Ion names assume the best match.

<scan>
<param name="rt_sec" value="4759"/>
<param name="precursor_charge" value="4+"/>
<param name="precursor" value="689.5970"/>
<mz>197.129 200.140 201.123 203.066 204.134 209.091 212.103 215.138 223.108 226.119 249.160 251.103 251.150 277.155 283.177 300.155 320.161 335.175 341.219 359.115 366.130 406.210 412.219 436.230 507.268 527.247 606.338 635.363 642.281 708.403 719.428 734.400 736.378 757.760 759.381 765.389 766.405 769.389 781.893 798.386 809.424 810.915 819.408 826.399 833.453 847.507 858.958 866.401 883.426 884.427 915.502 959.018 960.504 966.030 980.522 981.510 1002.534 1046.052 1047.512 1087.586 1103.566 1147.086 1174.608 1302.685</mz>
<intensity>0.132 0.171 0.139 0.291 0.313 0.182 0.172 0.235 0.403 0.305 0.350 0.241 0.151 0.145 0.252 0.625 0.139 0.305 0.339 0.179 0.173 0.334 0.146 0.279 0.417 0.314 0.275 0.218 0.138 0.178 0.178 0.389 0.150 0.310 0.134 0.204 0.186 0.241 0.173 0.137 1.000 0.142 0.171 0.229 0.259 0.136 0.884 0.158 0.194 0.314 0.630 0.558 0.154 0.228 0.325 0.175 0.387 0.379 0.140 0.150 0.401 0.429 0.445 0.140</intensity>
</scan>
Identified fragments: 204.134 y2, 335.175 y3, 406.210 y4, 833.453 y8, 980.522 y9, 1174.608 y11, 1302.685 y12, 708.403 y13++, 809.424 y15++, 858.958 y16++, 915.502 y17++, 959.018 y18++, 1002.534 y19++, 1046.052 y20++, 1103.566 y21++, 1147.086 y22++, 819.408 y23+++, 300.155 b3, 201.123 int(SL), 203.066 int(SD), 223.108 int(YS-CO), 249.160 int(IY-CO), 251.103 int(YS), 277.155 int(IY), 366.130 int(YSD)
Putative peptide: DAIYSDSSSLVSDLKGHFVTQVAMGK
P(correct): 99%
Modifications: none | Chemical formula: C120H191N31O41S | Calculated mass: 2754.3534 Da | Bonds covered: 17 of 25 | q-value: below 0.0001 | Protein's organism: Mus musculus | Measured neutral mass: 2754.359 Da

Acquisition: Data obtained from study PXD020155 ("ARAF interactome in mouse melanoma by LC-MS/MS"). The sample material stems from Mus musculus. Sample details: strain: NRAS-mutated mouse melanoma cells; material: cultured melanoma cells; medium: HAM F-12 with 10% fetal bovine serum; extract: anti-ARAF immunoprecipitation, on-bead tryptic digest. The peptides come from proteins digested with trypsin. The mass spectrometer used was Q Exactive HF-X, with HCD as the fragmentation method.